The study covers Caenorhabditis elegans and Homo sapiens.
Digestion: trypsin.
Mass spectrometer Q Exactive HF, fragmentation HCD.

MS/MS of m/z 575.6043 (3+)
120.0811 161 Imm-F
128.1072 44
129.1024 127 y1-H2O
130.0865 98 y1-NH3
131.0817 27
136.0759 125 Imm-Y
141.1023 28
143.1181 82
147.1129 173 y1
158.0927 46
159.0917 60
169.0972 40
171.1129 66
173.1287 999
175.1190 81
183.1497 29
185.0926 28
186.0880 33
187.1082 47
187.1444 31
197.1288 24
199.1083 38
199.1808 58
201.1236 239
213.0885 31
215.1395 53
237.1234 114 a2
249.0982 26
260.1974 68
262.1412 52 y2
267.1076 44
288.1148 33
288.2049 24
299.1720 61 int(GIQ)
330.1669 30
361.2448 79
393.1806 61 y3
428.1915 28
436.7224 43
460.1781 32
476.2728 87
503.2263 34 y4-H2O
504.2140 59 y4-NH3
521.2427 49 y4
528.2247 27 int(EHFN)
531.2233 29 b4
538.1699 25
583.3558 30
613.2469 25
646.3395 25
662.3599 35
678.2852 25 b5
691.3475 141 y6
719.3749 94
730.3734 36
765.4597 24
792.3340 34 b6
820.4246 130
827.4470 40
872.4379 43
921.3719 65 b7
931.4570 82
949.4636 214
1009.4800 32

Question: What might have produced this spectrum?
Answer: TYEHFNEIGIQMDK [0.99]

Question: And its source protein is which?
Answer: NADPH--cytochrome P450 reductase (emb-8, Q09590, Caenorhabditis elegans), residues 170 to 183.

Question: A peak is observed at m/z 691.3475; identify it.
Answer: The peak at m/z 691.3475 belongs to y6, i.e. the last 6 residues (GIQMDK), charge 1+.

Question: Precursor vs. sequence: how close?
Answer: Taking 575.6031 as the calculated m/z, the error equals +2.0 ppm.